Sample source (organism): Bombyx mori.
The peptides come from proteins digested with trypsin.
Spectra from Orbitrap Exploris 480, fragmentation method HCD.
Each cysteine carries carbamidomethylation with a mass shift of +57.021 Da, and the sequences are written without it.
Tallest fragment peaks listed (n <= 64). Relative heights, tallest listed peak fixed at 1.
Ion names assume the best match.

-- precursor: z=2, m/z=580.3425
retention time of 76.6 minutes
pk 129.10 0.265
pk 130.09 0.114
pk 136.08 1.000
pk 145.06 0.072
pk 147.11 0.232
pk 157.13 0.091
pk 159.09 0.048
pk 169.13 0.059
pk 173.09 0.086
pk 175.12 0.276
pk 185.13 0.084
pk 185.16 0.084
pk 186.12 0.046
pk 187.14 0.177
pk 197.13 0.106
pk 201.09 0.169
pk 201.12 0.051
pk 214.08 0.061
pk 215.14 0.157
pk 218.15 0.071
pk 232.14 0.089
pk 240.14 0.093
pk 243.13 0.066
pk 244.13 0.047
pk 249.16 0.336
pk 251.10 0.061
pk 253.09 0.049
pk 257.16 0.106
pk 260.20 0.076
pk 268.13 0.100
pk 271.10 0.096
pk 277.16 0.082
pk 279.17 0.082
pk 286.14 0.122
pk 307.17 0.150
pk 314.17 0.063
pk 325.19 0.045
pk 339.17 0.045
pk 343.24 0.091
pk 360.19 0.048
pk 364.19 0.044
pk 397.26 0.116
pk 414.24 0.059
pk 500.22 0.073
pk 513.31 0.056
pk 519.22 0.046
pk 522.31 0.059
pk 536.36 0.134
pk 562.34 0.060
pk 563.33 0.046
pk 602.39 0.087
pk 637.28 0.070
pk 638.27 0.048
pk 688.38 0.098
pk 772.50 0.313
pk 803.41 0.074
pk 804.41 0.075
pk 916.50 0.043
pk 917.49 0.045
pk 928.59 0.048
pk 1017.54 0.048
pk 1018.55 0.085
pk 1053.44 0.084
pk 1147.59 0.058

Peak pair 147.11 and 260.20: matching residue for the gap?
For a gap of 113.09, the match is leucine or isoleucine (L/I), with residue mass 113.08.

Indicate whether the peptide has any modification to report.
The answer is no.

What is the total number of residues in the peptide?
It has 13 residues.

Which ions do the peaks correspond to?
{"129.10": "y1-18", "130.09": "y1-17", "145.06": "b2", "147.11": "y1", "214.08": "b3-18", "260.20": "y2", "271.10": "b4-18", "602.39": "y6", "772.50": "y8", "928.59": "y10"}

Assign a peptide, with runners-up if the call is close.
GSSGVGLTAAVLK
ID confidence: 0.90
Another precursor seems to contribute: YLAELETLDCGKPVK [z=3] - b2 277.16, y6 688.38, y7 803.41, y8 916.50, y9 1017.54